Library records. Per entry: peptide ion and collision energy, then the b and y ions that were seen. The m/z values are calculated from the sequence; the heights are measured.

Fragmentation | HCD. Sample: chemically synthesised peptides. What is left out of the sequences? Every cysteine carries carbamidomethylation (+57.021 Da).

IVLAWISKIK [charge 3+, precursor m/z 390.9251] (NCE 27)
147.113; 21 "y1" / 213.160; 68 "b2" / 260.197; 16 "y2"
387.747; 43 "y6(2+)" / 423.266; 33 "y7(2+)" / 475.324; 63 "y4"
479.808; 100 "y8(2+)" / 529.342; 44 "y9(2+)" / 588.408; 60 "y5"
774.487; 77 "y6" / 845.524; 60 "y7"

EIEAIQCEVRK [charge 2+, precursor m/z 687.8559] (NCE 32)
147.113; 3 "y1" / 243.134; 25 "b2" / 303.214; 13 "y2"
372.177; 17 "b3" / 402.282; 13 "y3" / 443.214; 25 "b4"
466.753; 11 "y7(2+)" / 502.271; 12 "y8(2+)" / 531.325; 5 "y4"
566.793; 30 "y9(2+)" / 623.335; 10 "y10(2+)" / 691.356; 46 "y5"
819.414; 100 "y6" / 932.498; 45 "y7" / 1003.535; 65 "y8"
1132.578; 66 "y9"

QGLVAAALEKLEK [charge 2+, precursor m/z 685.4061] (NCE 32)
147.113; 19 "y1" / 186.087; 28 "b2" / 276.155; 9 "y2"
299.171; 81 "b3" / 380.234; 16 "y6(2+)" / 389.239; 14 "y3"
398.240; 13 "b4" / 415.753; 5 "y7(2+)" / 451.271; 9 "y8(2+)"
469.277; 5 "b5" / 486.790; 7 "y9(2+)" / 517.334; 23 "y4"
536.324; 7 "y10(2+)" / 592.866; 7 "y11(2+)" / 621.377; 7 "y12(2+)"
646.377; 10 "y5" / 759.461; 21 "y6" / 830.498; 38 "y7"
853.478; 5 "b9" / 901.535; 55 "y8" / 972.572; 100 "y9"
1071.641; 45 "y10" / 1184.725; 11 "y11" / 1223.699; 4 "b12"

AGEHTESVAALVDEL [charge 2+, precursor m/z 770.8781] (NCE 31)
129.066; 1 "b2" / 132.102; 5 "y1" / 258.108; 1 "b3"
261.145; 8 "y2" / 376.171; 12 "y3" / 395.167; 5 "b4"
406.183; 3 "b8(2+)" / 441.701; 30 "b9(2+)" / 475.240; 6 "y4"
477.220; 40 "b10(2+)" / 496.215; 6 "b5" / 533.762; 17 "b11(2+)"
583.296; 4 "b12(2+)" / 588.324; 3 "y5" / 625.258; 10 "b6"
640.810; 1 "b13(2+)" / 659.361; 1 "y6" / 712.290; 10 "b7"
730.398; 1 "y7" / 811.358; 22 "b8" / 882.395; 43 "b9"
953.432; 100 "b10" / 1066.516; 47 "b11" / 1165.585; 13 "b12"
1280.612; 7 "b13" / 1409.654; 1 "b14"

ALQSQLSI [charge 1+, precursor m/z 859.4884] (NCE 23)
185.128; 2 "b2" / 219.134; 1 "y2" / 313.187; 15 "b3"
332.218; 3 "y3" / 400.219; 14 "b4" / 460.277; 8 "y4"
528.278; 46 "b5" / 547.309; 12 "y5" / 641.362; 100 "b6"
675.367; 11 "y6" / 728.394; 35 "b7" / 788.451; 1 "y7"